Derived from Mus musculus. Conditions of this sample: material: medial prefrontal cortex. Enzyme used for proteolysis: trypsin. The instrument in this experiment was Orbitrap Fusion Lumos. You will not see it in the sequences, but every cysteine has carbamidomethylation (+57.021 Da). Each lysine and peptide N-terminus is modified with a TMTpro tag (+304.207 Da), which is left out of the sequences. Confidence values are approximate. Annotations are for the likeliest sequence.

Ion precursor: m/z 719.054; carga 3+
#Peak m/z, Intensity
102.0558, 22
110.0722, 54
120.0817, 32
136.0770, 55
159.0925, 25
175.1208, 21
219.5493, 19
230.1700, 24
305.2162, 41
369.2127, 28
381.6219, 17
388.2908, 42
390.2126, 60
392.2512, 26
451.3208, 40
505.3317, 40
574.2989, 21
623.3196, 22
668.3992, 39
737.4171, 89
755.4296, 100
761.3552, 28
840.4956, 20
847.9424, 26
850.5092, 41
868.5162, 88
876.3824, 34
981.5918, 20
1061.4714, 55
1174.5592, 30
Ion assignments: 175.1208 = y(1) +R; 390.2126 = y(3) +QS; 761.3552 = y(7); 876.3824 = y(8) +D; 1061.4714 = y(10) +GQ; 1174.5592 = y(11) +L; 392.2512 = b(1) +S; 505.3317 = b(2) +I; 668.3992 = b(3) +Y; 755.4296 = b(4) +S; 868.5162 = b(5) +L; 981.5918 = b(6) +I; 737.4171 = b(4)-18; 850.5092 = b(5)-18; 136.0770 = Y immonium; 305.2162 = intact tag
Best match: SIYSLILGQDNAADQSR
ID confidence: secure
Runners-up: n/a
Chemical formula: C86[13C]7H152N24[15N]2O32
Share of listed intensity explained: 66%
Bond coverage: 11 of 16
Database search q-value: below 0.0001
Protein match: ER membrane protein complex subunit 3 (Emc3, Q99KI3)
Residues: 181-197
Organism: Mus musculus
Residues the ladder does not order: G8-Q9, N11-D14, Q15-S16